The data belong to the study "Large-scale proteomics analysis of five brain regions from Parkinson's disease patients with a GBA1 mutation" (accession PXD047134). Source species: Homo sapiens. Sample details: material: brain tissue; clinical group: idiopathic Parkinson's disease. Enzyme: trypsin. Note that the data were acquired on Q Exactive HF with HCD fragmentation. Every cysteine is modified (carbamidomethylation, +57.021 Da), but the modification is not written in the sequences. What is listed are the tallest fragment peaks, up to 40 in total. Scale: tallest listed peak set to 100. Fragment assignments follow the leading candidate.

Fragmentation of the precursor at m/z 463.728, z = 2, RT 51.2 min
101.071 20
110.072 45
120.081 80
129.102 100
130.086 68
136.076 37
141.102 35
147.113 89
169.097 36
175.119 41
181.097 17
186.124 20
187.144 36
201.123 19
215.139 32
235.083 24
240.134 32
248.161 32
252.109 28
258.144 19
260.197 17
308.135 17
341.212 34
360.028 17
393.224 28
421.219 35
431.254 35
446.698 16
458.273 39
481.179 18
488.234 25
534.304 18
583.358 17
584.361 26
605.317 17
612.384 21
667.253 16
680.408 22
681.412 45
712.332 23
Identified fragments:
129.102 → y1-H2O
147.113 → y1
130.086 → y1-NH3
136.076 → immonium Y
258.144 → y2-H2O
605.317 → y5
Top hit: ASYLESEK, 0.90
Molecular formula: C40H63N9O16 | Calculated monoisotopic mass: 925.4393 Da | Explained intensity: 26% | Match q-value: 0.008 | Order not fixed by the main ion series: A1-Y3, L4-E7